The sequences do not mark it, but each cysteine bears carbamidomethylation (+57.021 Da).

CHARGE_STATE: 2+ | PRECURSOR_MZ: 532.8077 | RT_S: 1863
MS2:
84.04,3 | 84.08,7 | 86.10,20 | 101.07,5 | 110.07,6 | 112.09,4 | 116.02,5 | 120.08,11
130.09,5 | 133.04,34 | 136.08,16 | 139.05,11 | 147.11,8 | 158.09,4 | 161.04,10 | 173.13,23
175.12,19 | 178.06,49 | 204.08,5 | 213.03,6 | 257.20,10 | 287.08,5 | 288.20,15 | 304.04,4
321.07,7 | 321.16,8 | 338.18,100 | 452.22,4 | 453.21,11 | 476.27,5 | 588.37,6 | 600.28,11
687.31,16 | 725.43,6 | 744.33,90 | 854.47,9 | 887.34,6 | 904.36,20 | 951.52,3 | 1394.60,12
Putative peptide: LPEHLQSIK
Certainty: probable
Mods: none
Error: -1.6 ppm
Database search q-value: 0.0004
Assigned peaks:
immonium E-H2O: 84.04
immonium K-NH3: 84.08
immonium L/I: 86.10
immonium Q: 101.07
immonium H: 110.07
y1-NH3: 130.09
y1: 147.11
y8²⁺: 476.27
y5: 588.37
y6: 725.43
y7: 854.47
y8: 951.52
Probably mixed in: CCGSFDYR (2+, m/z 532.70): y1 175.12, b2 321.07, y2 338.18, y3 453.21, y4 600.28, y5 687.31, y6 744.33, y7 904.36

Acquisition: Species of origin: Schistosoma mansoni. The sample: material: esophageal fragment of adult worm; time: adult, 45 days after mouse infection. The peptides come from proteins digested with trypsin. Instrument of acquisition: Q Exactive HF.